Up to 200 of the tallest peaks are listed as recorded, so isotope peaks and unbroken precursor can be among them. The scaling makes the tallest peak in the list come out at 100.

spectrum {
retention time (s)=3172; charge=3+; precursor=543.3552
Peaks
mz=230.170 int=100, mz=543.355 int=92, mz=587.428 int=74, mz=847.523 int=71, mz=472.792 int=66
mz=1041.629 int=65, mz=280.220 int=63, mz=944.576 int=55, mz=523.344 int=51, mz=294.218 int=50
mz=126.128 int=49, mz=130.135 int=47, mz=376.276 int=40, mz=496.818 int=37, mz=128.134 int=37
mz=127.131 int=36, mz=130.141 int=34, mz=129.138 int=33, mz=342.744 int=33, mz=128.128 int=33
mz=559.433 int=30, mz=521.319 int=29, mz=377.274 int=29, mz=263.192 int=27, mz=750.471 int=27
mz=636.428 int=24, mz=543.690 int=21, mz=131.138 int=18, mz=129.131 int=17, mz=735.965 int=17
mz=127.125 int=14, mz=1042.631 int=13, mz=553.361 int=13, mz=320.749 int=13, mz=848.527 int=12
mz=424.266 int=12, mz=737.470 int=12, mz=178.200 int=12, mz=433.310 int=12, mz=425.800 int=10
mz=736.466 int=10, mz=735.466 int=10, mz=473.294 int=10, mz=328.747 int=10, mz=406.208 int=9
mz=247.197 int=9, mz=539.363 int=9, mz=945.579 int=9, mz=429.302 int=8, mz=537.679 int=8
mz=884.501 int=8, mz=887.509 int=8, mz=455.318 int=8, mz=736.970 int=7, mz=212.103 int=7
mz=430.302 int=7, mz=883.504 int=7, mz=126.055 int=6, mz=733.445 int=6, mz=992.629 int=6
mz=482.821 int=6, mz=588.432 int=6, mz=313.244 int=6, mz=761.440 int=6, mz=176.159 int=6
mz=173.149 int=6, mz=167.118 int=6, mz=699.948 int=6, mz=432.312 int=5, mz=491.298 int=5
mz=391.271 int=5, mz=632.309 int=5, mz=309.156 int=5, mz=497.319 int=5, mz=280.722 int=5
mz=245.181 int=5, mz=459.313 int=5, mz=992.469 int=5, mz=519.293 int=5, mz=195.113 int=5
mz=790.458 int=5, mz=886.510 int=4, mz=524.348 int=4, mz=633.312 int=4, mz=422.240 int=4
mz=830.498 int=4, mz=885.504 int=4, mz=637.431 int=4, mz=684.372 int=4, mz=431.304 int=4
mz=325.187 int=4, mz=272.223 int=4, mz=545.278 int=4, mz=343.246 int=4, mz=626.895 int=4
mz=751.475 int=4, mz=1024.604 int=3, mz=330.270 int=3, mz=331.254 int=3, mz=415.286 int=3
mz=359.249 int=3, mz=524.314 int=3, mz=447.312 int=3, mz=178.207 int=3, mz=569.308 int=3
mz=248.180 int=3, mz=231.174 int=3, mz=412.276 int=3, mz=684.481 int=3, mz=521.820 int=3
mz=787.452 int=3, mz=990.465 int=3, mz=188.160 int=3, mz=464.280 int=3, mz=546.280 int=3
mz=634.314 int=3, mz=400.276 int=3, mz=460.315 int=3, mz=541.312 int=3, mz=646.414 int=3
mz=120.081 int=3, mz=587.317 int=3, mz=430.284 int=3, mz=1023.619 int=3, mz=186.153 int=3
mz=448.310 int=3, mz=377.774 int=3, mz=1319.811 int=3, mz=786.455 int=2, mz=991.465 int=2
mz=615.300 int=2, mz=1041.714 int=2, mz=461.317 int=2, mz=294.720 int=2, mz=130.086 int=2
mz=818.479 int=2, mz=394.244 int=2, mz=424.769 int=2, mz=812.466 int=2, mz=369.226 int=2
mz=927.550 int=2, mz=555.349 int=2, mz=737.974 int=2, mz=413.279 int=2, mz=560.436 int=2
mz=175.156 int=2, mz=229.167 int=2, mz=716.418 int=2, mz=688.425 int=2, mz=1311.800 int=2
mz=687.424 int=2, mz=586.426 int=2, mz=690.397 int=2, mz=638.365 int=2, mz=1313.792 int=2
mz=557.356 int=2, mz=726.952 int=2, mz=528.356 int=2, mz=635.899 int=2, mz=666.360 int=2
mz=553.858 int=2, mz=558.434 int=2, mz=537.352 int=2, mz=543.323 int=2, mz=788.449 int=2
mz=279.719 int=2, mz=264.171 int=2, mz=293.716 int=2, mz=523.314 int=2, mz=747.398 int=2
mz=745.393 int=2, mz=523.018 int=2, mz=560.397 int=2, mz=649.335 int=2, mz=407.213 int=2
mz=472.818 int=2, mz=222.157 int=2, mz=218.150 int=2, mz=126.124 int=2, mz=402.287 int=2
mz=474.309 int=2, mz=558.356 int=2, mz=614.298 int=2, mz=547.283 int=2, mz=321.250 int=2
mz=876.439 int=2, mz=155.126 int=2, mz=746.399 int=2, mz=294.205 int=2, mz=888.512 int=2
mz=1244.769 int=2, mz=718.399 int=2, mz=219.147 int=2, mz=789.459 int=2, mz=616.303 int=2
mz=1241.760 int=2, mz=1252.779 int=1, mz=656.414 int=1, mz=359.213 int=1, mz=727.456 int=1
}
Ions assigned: [(120.08, "imm. F"), (126.12, "reporter"), (126.13, "reporter"), (127.13, "reporter"), (127.13, "reporter"), (128.13, "reporter"), (128.13, "reporter"), (129.13, "reporter"), (129.14, "reporter"), (130.14, "reporter"), (130.14, "reporter"), (131.14, "reporter"), (167.12, "int(PP-CO)"), (195.11, "int(PP)"), (212.10, "int(PN)"), (230.17, "tag ion"), (231.17, "tag ion M+1"), (294.22, "b1 2+"), (294.72, "b1 2+ M+1"), (309.16, "int(PPN)"), (325.19, "int(PNL)"), (342.74, "b2 2+"), (343.25, "b2 2+ M+1"), (359.25, "y1-NH3"), (376.28, "y1"), (391.27, "b3 2+"), (406.21, "int(PPPN)"), (407.21, "int(PPPN) M+1"), (422.24, "int(PPNL)"), (424.27, "y5 2+"), (424.77, "y5 2+ M+1"), (464.28, "y6-NH3 2+"), (472.79, "y6 2+"), (473.29, "y6 2+ M+1"), (496.82, "b5 2+"), (497.32, "b5 2+ M+1"), (519.29, "int(PPPNL)"), (521.32, "y7 2+"), (521.82, "y7 2+ M+1"), (523.34, "y2"), (524.35, "y2 M+1"), (537.35, "p-H2O 3+"), (537.68, "p-NH3 3+"), (543.36, "p 3+"), (543.69, "p 3+ M+1"), (553.36, "b6 2+"), (553.86, "b6 2+ M+1"), (559.43, "a1"), (560.44, "a1 M+1"), (569.31, "int(PPNLF)"), (587.43, "b1"), (588.43, "b1 M+1"), (626.90, "b7 2+"), (636.43, "y3"), (637.43, "y3 M+1"), (666.36, "int(PPPNLF)"), (684.48, "b2"), (733.45, "y4-NH3"), (750.47, "y4"), (751.48, "y4 M+1"), (830.50, "y5-NH3"), (847.52, "y5"), (848.53, "y5 M+1"), (927.55, "y6-NH3"), (944.58, "y6"), (945.58, "y6 M+1"), (992.63, "b5"), (1024.60, "y7-NH3"), (1041.63, "y7"), (1042.63, "y7 M+1"), (1252.78, "b7")]
Top candidate: (tmt)-K(tmt)PPPNLFK(tmt) - 0.99
Calculated mass: 1627.0430 Da
Mass error: +0.5 ppm
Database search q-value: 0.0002
Order taken from the database: none

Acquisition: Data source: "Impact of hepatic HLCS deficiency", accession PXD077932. Sample species: Mus musculus. The protease used was trypsin. Measured on Orbitrap Fusion Lumos (HCD).